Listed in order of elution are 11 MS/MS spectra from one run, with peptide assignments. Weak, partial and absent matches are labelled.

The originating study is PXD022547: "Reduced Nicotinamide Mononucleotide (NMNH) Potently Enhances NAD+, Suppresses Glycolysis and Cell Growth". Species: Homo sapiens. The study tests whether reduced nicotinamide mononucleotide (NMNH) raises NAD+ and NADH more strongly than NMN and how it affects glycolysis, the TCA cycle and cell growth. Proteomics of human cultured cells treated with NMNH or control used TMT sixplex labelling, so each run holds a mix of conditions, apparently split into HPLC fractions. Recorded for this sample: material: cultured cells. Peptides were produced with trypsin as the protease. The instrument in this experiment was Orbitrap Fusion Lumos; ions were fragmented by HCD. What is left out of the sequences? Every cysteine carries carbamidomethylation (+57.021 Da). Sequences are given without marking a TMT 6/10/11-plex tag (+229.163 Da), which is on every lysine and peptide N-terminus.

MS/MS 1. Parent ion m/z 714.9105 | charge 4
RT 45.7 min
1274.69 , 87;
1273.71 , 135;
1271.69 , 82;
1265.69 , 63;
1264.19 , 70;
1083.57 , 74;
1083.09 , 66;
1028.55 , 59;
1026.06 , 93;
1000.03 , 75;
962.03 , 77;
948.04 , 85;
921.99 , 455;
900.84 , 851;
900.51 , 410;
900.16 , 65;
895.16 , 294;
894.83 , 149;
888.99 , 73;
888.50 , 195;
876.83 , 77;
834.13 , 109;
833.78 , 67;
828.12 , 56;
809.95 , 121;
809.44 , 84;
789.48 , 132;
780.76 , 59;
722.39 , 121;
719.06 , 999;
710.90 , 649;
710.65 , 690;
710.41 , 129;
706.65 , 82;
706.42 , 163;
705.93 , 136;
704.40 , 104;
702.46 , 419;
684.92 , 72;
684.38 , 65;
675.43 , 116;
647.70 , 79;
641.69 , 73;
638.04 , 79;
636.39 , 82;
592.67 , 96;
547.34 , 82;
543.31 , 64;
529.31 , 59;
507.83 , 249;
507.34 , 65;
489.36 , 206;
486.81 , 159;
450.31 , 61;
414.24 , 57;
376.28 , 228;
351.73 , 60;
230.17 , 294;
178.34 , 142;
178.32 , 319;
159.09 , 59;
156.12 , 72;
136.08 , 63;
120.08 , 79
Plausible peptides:
1. KDVGRPQPGRENFQNWLK (confidence 99%)
Explained peaks:
* 719.06 = y16(3+)
* 710.65 = precursor-NH3(4+)
* 710.90 = precursor-NH3(4+)+i
* 921.99 = y13(2+)
* 702.46 = b2
* 900.51 = y5-NH3
* 230.17 = whole tag
* 507.83 = b5(2+)
* 376.28 = y1
* 489.36 = y2
* 888.50 = b12-NH3(2+)
* 789.48 = y4
* 710.41 = precursor-H2O(4+)
* 675.43 = y3
* 1026.06 = b14-NH3(2+)
* 809.44 = y11(2+)
* 547.34 = b6-H2O(2+)
* 120.08 = imm(F)
* 962.03 = b13-NH3(2+)
* 1000.03 = y14(2+)
* 1083.09 = b15-NH3(2+)
* 351.73 = b2(2+)
* 159.09 = imm(W)
* 1028.55 = y15(2+)

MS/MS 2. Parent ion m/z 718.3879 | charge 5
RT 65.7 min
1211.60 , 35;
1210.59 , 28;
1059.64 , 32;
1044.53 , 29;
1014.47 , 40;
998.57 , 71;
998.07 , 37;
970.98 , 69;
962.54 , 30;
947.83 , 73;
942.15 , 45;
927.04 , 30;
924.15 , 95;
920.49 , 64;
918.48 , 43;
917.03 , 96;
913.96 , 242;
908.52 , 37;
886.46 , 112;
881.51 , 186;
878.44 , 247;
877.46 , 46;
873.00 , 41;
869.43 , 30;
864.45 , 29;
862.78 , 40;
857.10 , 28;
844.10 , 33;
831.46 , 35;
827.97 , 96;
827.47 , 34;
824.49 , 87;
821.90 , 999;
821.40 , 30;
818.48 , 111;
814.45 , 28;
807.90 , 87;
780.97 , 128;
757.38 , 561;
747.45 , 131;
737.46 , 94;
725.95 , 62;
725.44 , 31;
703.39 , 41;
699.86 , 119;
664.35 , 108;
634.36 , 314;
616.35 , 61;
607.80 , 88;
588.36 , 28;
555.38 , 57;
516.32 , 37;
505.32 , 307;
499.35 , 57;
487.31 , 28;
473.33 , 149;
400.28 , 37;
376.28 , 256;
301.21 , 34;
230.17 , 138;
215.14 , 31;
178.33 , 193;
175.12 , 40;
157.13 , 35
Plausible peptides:
1. QAQQERDELADEIANSSGKGALALEEK (confidence 90%)
2. AQQQERDELADEIANSSGKGALALEEK (confidence 10%)
Two adjacent residues could be the other way round.
Explained peaks, assuming the first:
* 821.90 = b12(2+)
* 757.38 = b11(2+)
* 634.36 = y3
* 505.32 = y2
* 376.28 = y1
* 878.44 = b13(2+)
* 913.96 = b14(2+)
* 881.51 = y13(2+)
* 230.17 = whole tag
* 747.45 = y4
* 780.97 = y11(2+)
* 699.86 = b10(2+)
* 886.46 = b21(3+)
* 818.48 = y5
* 664.35 = b9(2+)
* 917.03 = y14(2+)
* 924.15 = b22(3+)
* 737.46 = y10(2+)
* 607.80 = b8(2+)
* 824.49 = y12(2+)
* 947.83 = b23(3+)
* 970.98 = b15(2+)
* 616.35 = y3-H2O
* 873.00 = y13-NH3(2+)
* 862.78 = b20(3+)
* 908.52 = y14-NH3(2+)
* 869.43 = b13-H2O(2+)
* 487.31 = y2-H2O

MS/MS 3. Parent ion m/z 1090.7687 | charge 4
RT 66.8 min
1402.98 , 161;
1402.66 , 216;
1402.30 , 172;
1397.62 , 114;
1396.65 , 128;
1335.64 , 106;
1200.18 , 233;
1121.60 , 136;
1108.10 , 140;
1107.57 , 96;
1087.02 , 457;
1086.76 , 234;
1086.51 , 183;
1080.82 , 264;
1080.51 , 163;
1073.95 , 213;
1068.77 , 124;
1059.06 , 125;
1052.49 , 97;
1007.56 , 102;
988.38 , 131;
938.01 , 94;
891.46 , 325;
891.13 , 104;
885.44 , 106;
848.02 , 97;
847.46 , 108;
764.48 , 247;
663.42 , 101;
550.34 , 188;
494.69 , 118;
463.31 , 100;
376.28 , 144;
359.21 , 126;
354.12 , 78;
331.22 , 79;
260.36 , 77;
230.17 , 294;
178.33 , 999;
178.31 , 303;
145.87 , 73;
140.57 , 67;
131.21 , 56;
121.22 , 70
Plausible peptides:
1. ECCHGDLLECADDRADLAKYICDNQDTISSK (confidence 90%)
Explained peaks:
* 1087.02 = precursor-NH3(4+)+2i
* 230.17 = whole tag
* 764.48 = y5
* 1086.76 = precursor-NH3(4+)+i
* 1073.95 = b16(2+)
* 550.34 = y3
* 1086.51 = precursor-NH3(4+)
* 1080.51 = b23(3+)
* 376.28 = y1
* 1121.60 = y8
* 988.38 = b6
* 1396.65 = y10
* 359.21 = b1
* 494.69 = b6(2+)
* 1335.64 = b19-H2O(2+)
* 891.13 = y19(3+)
* 1007.56 = y7
* 663.42 = y4
* 463.31 = y2
* 331.22 = a1

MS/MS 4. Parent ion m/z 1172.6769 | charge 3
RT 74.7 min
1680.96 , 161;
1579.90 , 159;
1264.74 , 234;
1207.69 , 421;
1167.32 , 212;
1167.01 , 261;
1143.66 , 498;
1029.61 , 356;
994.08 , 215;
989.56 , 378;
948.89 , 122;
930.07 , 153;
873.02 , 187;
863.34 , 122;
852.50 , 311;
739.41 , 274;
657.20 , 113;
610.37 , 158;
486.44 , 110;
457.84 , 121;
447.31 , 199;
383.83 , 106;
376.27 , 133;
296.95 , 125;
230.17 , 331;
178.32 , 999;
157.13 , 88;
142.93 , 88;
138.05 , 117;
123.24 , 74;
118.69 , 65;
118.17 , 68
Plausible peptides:
1. EALEKTEKQLEAIDQLHLEYAK (confidence 99%)
Explained peaks:
* 1143.66 = b14(2+)
* 1207.69 = b15(2+)
* 989.56 = y6
* 1029.61 = b12(2+)
* 230.17 = whole tag
* 852.50 = y5
* 739.41 = y4
* 1167.01 = precursor-NH3(3+)
* 994.08 = b11(2+)
* 447.31 = y2
* 873.02 = b9(2+)
* 610.37 = y3
* 376.27 = y1

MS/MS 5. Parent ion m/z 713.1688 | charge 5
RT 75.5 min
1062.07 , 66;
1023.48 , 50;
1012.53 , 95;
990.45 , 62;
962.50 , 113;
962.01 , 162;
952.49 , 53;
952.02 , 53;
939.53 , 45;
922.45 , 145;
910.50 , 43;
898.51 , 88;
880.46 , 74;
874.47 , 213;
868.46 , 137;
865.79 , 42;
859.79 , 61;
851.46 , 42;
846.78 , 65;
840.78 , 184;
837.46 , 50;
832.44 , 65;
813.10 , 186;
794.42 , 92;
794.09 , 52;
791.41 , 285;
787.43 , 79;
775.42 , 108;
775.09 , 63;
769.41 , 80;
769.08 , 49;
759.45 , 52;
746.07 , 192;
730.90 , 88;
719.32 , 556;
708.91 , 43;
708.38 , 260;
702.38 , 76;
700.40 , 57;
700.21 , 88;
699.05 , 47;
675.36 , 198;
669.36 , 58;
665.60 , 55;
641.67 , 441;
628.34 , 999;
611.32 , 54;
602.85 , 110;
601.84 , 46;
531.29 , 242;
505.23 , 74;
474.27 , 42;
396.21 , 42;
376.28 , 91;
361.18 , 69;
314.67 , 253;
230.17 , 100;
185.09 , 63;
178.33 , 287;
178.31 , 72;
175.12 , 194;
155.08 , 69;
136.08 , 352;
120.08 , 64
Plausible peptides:
1. CDVDIRKDLYANTVLSGGSTM(+15.99)YPGIADR (confidence 90%)
Explained peaks:
* 628.34 = y6
* 719.32 = b4
* 136.08 = imm(Y)
* 791.41 = y7
* 314.67 = y6(2+)
* 531.29 = y5
* 175.12 = y1
* 230.17 = whole tag
* 730.90 = b8(2+)
* 787.43 = b9(2+)
* 505.23 = b2
* 361.18 = y3
* 155.08 = int. PG
* 611.32 = y6-NH3
* 474.27 = y4
* 396.21 = y7(2+)

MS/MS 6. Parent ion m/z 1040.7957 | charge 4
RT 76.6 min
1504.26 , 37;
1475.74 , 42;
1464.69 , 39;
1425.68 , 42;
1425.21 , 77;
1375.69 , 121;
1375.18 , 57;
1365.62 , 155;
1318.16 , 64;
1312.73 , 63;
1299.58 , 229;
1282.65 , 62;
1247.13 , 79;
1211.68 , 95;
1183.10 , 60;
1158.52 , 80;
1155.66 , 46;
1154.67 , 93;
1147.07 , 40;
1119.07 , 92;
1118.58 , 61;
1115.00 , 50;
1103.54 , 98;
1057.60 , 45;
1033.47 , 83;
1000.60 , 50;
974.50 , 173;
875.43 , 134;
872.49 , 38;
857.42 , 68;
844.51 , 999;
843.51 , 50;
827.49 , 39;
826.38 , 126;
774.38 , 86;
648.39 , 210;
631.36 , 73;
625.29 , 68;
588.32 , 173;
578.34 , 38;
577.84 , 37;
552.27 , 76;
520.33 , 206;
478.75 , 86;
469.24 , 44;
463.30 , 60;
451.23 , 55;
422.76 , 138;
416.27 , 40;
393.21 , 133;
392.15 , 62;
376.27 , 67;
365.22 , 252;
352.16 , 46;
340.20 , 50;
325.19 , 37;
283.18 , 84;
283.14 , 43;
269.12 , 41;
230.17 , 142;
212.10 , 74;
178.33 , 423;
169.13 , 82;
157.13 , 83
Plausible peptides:
1. SVGDGETVEFDVVEGEKGAEAANVTGPGGVPVQGSK (confidence 99%)
Explained peaks:
* 844.51 = y6
* 648.39 = y4
* 520.33 = y3
* 588.32 = b4
* 974.50 = b8
* 1365.62 = b11
* 230.17 = whole tag
* 422.76 = y6(2+)
* 875.43 = b7
* 1375.69 = b23(2+)+i
* 1103.54 = b9
* 1211.68 = y11
* 1154.67 = y10
* 774.38 = b6
* 1247.13 = b20(2+)
* 212.10 = int. GPG
* 631.36 = y4-NH3
* 857.42 = b7-H2O
* 376.27 = y1
* 1318.16 = b22(2+)
* 1312.73 = y12
* 1282.65 = b21(2+)
* 392.15 = int. EFD
* 1118.58 = b17(2+)
* 463.30 = y2
* 1375.18 = b23(2+)
* 1000.60 = y8
* 469.24 = int. PVQGS
* 269.12 = int. GPGG
* 1147.07 = b18(2+)
* 416.27 = b2
* 827.49 = y6-NH3
* 1464.69 = b12
* 578.34 = y10(2+)+i
* 325.19 = int. PVQ
* 577.84 = y10(2+)

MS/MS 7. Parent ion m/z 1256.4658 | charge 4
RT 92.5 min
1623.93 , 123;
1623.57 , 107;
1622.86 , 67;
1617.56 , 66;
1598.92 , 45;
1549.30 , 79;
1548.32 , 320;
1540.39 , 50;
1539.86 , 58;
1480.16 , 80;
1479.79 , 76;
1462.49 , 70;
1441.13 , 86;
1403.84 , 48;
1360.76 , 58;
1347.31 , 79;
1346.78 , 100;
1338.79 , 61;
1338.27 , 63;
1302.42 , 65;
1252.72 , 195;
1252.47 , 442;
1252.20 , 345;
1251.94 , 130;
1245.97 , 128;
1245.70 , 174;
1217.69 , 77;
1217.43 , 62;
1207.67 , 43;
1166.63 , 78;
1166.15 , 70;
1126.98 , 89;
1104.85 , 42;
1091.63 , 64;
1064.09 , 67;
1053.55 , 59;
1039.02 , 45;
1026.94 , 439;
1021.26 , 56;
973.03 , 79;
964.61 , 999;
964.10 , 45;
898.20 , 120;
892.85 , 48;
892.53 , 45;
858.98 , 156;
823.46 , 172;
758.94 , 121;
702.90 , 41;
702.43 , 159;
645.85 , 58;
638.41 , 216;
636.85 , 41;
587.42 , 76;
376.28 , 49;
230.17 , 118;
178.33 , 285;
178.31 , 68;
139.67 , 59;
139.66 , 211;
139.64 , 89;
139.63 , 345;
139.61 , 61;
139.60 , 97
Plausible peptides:
1. KDGNASGTTLLEALDCILPPTRPTDKPLRLPLQDVYK (confidence 90%)
Explained peaks:
* 964.61 = y12(2+)
* 1026.94 = y22(3+)
* 1252.20 = precursor-NH3(4+)
* 1548.32 = b25(2+)
* 638.41 = y3
* 823.46 = b12(2+)
* 858.98 = b13(2+)
* 758.94 = b11(2+)
* 898.20 = y19(3+)
* 230.17 = whole tag
* 1346.78 = y19(2+)
* 1441.13 = y35(3+)
* 973.03 = b15(2+)
* 587.42 = b1
* 1166.15 = b18(2+)
* 1462.49 = b34(3+)
* 1091.63 = y7
* 645.85 = b9(2+)
* 376.28 = y1
* 636.85 = b9-H2O(2+)

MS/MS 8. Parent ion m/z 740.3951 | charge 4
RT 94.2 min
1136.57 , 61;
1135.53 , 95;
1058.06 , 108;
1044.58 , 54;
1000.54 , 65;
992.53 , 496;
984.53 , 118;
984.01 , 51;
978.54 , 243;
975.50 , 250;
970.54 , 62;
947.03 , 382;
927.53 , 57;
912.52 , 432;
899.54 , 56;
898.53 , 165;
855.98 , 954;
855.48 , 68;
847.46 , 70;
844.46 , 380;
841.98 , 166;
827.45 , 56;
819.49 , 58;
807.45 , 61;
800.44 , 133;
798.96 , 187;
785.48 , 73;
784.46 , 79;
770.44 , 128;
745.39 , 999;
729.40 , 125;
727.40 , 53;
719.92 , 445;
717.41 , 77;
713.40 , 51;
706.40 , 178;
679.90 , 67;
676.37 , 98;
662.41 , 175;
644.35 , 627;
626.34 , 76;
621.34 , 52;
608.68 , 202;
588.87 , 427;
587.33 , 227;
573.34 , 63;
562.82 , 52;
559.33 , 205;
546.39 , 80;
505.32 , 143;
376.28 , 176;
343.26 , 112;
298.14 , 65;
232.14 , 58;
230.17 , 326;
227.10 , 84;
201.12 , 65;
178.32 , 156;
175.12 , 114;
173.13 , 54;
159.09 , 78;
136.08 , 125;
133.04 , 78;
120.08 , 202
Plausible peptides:
1. ITDFIKFDTGNLCMVTGGANLGR (confidence 99%)
Explained peaks:
* 745.39 = y8
* 855.98 = b11(2+)
* 644.35 = y7
* 992.53 = b13(2+)
* 719.92 = b8(2+)
* 912.52 = b12(2+)
* 588.87 = b6(2+)
* 844.46 = y9
* 230.17 = whole tag
* 975.50 = y10
* 587.33 = y6
* 559.33 = b3
* 120.08 = imm(F)
* 798.96 = b10(2+)
* 706.40 = b4
* 662.41 = b7(2+)
* 770.44 = b9(2+)
* 175.12 = y1
* 343.26 = b1
* 1058.06 = b14(2+)
* 1135.53 = y11
* 133.04 = imm(C(cam))
* 847.46 = b11-NH3(2+)
* 201.12 = int. VT
* 819.49 = b5
* 232.14 = y2
* 173.13 = int. VT-CO

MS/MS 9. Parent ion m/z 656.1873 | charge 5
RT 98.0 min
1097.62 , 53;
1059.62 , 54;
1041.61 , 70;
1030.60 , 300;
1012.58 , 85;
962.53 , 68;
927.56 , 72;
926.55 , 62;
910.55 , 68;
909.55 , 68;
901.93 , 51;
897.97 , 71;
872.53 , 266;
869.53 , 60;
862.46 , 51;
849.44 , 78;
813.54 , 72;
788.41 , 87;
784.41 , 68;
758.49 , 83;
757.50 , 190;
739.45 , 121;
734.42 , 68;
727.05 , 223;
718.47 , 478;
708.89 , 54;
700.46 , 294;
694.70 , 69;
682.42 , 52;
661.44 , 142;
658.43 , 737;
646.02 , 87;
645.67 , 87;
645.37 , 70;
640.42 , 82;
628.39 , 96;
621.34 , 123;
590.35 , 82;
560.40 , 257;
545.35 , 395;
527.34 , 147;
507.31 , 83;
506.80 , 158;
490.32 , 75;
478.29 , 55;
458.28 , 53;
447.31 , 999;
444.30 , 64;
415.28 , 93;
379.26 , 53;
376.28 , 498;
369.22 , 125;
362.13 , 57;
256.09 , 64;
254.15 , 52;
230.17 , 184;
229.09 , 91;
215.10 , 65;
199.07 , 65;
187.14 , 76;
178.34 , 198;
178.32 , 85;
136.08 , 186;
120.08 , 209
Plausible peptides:
1. TLTIVDTGIGM(+15.99)TKADLINNLGTIAK (confidence 50%)
2. TLTLVDTGIGM(+15.99)TKADLINNLGTIAK (confidence 50%)
The I/L forms fit the peaks equally well.
Explained peaks, assuming the first:
* 447.31 = y2
* 658.43 = b4
* 376.28 = y1
* 718.47 = y5
* 545.35 = b3
* 1030.60 = b8
* 700.46 = y5-H2O
* 872.53 = b6
* 560.40 = y3
* 757.50 = b5
* 230.17 = whole tag
* 527.34 = b3-H2O
* 661.44 = y4
* 229.09 = int. NN
* 1012.58 = b8-H2O
* 640.42 = b4-H2O
* 813.54 = y6-H2O
* 645.37 = int. TKAD
* 215.10 = int. VD
* 444.30 = b2
Further peaks fit a co-eluting peptide: LVGELQGMGLGSLLPPR (3+), giving y3 369.22, y7 739.45, b6 869.53, b7 926.55, y11 1097.62

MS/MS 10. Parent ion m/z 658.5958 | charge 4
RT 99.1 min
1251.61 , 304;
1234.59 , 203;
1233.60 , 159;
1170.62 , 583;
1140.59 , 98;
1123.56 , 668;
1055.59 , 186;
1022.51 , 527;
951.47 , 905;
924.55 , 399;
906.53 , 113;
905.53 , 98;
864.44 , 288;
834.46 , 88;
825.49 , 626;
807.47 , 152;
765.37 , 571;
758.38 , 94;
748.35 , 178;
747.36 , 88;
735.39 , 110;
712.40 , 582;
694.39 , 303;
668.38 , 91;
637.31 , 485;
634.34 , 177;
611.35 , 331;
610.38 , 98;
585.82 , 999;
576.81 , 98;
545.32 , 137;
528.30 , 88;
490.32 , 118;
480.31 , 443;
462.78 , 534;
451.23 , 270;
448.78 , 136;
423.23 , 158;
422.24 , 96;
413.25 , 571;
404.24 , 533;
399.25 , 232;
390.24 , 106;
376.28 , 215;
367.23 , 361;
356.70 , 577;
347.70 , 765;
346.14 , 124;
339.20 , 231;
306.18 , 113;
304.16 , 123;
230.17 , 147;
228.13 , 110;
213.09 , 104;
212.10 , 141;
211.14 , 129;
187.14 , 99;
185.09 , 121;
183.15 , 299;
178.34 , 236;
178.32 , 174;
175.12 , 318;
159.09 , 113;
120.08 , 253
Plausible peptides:
1. HLMTLVMDPLQTASVQWFER (confidence 99%)
Explained peaks:
* 585.82 = b8(2+)
* 951.47 = y7
* 347.70 = b4-H2O(2+)
* 1123.56 = y9
* 825.49 = b5
* 1170.62 = b8
* 712.40 = b4
* 356.70 = b4(2+)
* 765.37 = y5
* 413.25 = b5(2+)
* 462.78 = b6(2+)
* 404.24 = b5-H2O(2+)
* 1022.51 = y8
* 637.31 = y4
* 480.31 = b2
* 924.55 = b6
* 367.23 = b1
* 611.35 = b3
* 175.12 = y1
* 1251.61 = y10
* 694.39 = b4-H2O
* 183.15 = int. PL-CO
* 864.44 = y6
* 451.23 = y3
* 120.08 = imm(F)
* 339.20 = int. PLQ
* 1234.59 = y10-NH3
* 1055.59 = b7
* 748.35 = y5-NH3
* 634.34 = b9(2+)
* 1233.60 = y10-H2O
* 807.47 = b5-H2O
* 230.17 = whole tag
* 211.14 = int. PL
* 346.14 = int. VMD
* 304.16 = y2
* 185.09 = int. DP-CO
* 159.09 = imm(W)
* 306.18 = b3(2+)
* 228.13 = int. VQ
* 213.09 = int. DP
* 576.81 = b8-H2O(2+)
* 528.30 = b7(2+)
* 747.36 = y5-H2O

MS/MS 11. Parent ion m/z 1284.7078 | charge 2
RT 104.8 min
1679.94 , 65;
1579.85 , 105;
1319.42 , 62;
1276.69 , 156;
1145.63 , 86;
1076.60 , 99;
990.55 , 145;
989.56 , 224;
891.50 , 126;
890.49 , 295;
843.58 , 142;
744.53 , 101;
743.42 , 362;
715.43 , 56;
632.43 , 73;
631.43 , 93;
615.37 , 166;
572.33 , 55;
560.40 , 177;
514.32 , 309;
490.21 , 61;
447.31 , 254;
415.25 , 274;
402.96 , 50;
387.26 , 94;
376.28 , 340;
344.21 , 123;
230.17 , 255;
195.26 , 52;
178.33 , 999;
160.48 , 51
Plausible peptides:
1. NAVTQFVSSMSASADVLALAK (confidence 99%)
Explained peaks:
* 743.42 = b5
* 376.28 = y1
* 514.32 = b3
* 890.49 = b6
* 415.25 = b2
* 230.17 = whole tag
* 447.31 = y2
* 989.56 = b7
* 560.40 = y3
* 615.37 = b4
* 843.58 = y6
* 344.21 = b1
* 1579.85 = y14
* 1076.60 = b8
* 387.26 = a2
* 631.43 = y4
* 1145.63 = b9-H2O
* 715.43 = a5